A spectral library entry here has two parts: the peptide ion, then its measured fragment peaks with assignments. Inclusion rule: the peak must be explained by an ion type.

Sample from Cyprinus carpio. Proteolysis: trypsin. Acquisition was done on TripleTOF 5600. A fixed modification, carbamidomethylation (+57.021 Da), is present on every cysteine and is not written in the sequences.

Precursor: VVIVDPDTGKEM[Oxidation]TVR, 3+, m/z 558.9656
102.055 ... 16.2 = E immonium
171.148 ... 32.9 = a2
175.119 ... 16.7 = y1
328.112 ... 16.7 = internal DPD
543.280 ... 24.8 = y10-CH4SO^2+
566.284 ... 16.2 = y10-H2O^2+
575.287 ... 100.0 = y10^2+
632.803 ... 45.9 = y11^2+
682.323 ... 28.8 = y12^2+
836.442 ... 16.7 = y7
873.480 ... 16.2 = y8-CH4SO
937.470 ... 12.2 = y8
988.511 ... 12.2 = y9-CH4SO
1052.488 ... 12.4 = y9
1149.555 ... 20.3 = y10
1476.754 ... 28.8 = y13
Confidence in the match: 0.99

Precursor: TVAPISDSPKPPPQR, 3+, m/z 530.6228
173.129 ... 52.1 = a2
244.162 ... 23.8 = a3
272.159 ... 7.8 = b3
480.254 ... 12.1 = y4-NH3
497.284 ... 28.6 = y4
554.790 ... 32.0 = y10^2+
594.339 ... 85.2 = y5
611.327 ... 27.7 = y11^2+
659.863 ... 100.0 = y12^2+
695.389 ... 93.8 = y13^2+
819.492 ... 39.6 = y7
906.499 ... 20.8 = y8
1090.544 ... 7.8 = y10-H2O
1108.576 ... 35.9 = y10
Confidence in the match: 0.90